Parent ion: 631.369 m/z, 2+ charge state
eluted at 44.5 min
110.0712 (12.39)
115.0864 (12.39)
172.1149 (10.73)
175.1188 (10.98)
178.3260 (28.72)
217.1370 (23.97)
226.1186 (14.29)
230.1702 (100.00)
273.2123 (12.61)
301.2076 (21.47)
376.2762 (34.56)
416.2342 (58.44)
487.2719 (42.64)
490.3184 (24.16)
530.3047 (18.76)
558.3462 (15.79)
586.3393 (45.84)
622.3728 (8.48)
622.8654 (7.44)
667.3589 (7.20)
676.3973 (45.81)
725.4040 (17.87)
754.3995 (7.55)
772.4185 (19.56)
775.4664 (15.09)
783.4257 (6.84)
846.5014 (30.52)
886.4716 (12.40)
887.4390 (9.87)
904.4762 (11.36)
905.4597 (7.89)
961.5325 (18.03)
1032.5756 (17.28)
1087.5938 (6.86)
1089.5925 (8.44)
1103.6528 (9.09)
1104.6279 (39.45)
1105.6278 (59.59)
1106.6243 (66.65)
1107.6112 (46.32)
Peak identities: {"y1+ +K[TMT6plex]": 376.28, "y2+ +N": 490.32, "y3+ +W": 676.40, "y4+ +V": 775.47, "y5+ +A": 846.50, "y6+ +D": 961.53, "b1+ +[TMT6plex]-A": 301.21, "b2+ +D": 416.23, "b3+ +A": 487.27, "b4+ +V": 586.34, "b5+ +W": 772.42, "a1+": 273.21, "a4+": 558.35, "cleaved tag": 230.17}
Interpretation: [TMT6plex]-ADAVWNK[TMT6plex] (0.99)
Modifications: a TMT 6/10/11-plex tag on the N-terminus and a TMT 6/10/11-plex tag on K7; Elemental formula: C52[13C]8H94N12[15N]2O15; Protein's organism: Homo sapiens; Neutral mass: 1260.723 Da; Residues whose order the peaks leave open: none

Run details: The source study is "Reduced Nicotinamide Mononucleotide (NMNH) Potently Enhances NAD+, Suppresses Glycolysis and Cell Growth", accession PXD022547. Species sampled: Homo sapiens. Conditions of this sample: material: cultured cells. Peptides were generated by digestion with trypsin. Instrument: Orbitrap Fusion Lumos, HCD.